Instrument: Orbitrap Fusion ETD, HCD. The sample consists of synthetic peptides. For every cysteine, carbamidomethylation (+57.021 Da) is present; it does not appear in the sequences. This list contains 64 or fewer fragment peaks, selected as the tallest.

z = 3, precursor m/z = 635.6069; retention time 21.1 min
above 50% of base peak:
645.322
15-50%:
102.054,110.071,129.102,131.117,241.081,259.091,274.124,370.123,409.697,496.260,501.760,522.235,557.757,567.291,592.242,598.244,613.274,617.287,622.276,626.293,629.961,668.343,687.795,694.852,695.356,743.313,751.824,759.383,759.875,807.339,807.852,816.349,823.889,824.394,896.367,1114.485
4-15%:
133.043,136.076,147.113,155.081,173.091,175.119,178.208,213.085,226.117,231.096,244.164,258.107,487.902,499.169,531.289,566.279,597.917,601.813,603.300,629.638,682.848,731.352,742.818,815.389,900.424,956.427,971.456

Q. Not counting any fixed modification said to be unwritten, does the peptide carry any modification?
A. No reportable modification.

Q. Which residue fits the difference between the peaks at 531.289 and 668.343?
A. The match is histidine (H): gap 137.054, residue mass 137.059.

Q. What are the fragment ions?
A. y1 = 175.119, y5 = 531.289, y6 = 668.343, y8 = 956.427, y9^2+ = 522.235, y10 = 1114.485, y10^2+ = 557.757, y11^2+ = 622.276, y12^2+ = 687.795, y13^2+ = 751.824, y14^2+ = 816.349, y15^2+ = 896.367, y15^3+ = 597.917, b2 = 274.124, y11-H2O^2+ = 613.274, y13-H2O^2+ = 742.818, y13-NH3^2+ = 743.313, y14-H2O^2+ = 807.339, y14-NH3^2+ = 807.852, imm E = 102.054, imm H = 110.071, imm C(cam) = 133.043

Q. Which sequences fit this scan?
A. LCEQMEASCQHADVAR, very strong